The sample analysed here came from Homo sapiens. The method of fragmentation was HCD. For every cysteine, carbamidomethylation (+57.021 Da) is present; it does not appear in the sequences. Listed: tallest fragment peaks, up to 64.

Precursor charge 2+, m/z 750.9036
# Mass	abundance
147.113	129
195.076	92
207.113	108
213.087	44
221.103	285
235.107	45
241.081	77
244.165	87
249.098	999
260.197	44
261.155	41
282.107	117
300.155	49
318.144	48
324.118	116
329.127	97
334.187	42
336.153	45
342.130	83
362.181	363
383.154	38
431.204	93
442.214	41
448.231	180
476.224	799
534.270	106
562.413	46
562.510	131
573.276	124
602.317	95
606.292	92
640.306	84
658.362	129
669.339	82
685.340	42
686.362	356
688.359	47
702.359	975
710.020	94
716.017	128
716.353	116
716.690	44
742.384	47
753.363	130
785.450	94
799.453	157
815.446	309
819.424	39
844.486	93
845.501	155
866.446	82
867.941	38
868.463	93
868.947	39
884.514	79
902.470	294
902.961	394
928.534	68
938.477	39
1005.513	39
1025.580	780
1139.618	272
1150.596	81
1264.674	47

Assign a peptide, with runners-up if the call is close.
[-17.0265]-QHINPLLPACLNK
Assignment confidence: high, 99%

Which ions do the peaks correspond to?
y1 147.11
a2 221.10
b2 249.10
y2 261.16
internal-PAC 329.13
a3 334.19
b3 362.18
internal-LPAC 442.21
a4 448.23
b4 476.22
y4 534.27
b5 573.28
a6 658.36
b6-NH3 669.34
y6-NH3 685.34
b6 686.36
y6 702.36
parent-NH3²⁺ 742.38
b7 799.45
y7 815.45
y8 928.53
y9 1025.58
y10 1139.62

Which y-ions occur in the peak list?
y1, y2, y4, y6, y7, y8, y9 and y10.